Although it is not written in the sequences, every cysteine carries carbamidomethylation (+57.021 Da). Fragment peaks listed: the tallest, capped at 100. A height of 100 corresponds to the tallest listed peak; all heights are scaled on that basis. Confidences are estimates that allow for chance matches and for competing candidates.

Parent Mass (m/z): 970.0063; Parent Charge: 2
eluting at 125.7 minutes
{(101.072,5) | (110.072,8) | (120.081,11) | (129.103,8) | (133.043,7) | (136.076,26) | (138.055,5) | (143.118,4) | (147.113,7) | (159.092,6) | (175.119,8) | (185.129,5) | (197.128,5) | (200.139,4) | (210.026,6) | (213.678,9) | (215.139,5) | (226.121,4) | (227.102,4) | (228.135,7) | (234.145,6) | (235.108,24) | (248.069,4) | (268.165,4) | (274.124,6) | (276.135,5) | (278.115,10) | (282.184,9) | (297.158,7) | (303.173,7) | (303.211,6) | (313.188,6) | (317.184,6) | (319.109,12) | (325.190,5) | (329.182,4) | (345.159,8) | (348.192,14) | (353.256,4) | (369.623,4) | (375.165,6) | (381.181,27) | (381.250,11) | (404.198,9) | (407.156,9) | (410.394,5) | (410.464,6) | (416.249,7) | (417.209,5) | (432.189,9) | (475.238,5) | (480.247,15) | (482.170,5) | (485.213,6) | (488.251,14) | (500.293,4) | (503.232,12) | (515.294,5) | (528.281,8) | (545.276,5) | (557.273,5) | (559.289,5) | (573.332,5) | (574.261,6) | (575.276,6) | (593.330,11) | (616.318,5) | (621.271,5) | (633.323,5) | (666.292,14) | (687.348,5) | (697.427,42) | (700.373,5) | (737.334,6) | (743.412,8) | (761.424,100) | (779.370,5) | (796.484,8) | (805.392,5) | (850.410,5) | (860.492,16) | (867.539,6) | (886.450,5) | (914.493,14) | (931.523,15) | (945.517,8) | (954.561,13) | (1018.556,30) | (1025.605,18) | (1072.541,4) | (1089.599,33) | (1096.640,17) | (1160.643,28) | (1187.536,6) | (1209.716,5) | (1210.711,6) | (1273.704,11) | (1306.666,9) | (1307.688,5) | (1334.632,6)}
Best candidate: YALCSALAASAVPALVM(+15.99)SK
Estimated confidence: 99%
Chemical formula: C85H143N21O26S2
Cleavages seen: 14 of 18
From protein: Large ribosomal subunit protein uL4 C-terminal domain-containing protein (DPMN_106586, A0A9D4QJX5)
Peaks accounted for: 147.113 -> y1, 234.145 -> y2, 381.181 -> y3, 480.247 -> y4, 593.330 -> y5, 761.424 -> y7, 860.492 -> y8, 931.523 -> y9, 1018.556 -> y10, 1089.599 -> y11, 1160.643 -> y12, 235.108 -> b2, 348.192 -> b3, 666.292 -> b6, 779.370 -> b7, 850.410 -> b8, 129.103 -> y1-H2O, 317.184 -> y3-CH4SO, 416.249 -> y4-CH4SO, 697.427 -> y7-CH4SO, 743.412 -> y7-H2O, 954.561 -> y10-CH4SO, 1025.605 -> y11-CH4SO, 1096.640 -> y12-CH4SO, 1209.716 -> y13-CH4SO, 185.129 -> int(AL), 197.128 -> int(VP), 248.069 -> int(CS), 268.165 -> int(AVP), 274.124 -> int(LC), 319.109 -> int(CSA), 329.182 -> int(ASAV), 345.159 -> int(ALC), 381.250 -> int(VPAL), 432.189 -> int(ALCS), 133.043 -> imm(C(cam)), 136.076 -> imm(Y), 1210.711 -> y13-CH4SO 13C

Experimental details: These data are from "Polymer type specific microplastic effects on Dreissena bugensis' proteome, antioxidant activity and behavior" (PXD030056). The sample derives from Dreissena rostriformis bugensis. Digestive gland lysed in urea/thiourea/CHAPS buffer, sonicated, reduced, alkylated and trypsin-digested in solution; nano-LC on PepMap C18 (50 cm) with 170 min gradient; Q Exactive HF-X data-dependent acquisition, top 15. Sample conditions: material: digestive gland. Enzyme used for proteolysis: trypsin. MS/MS acquired on Q Exactive HF-X.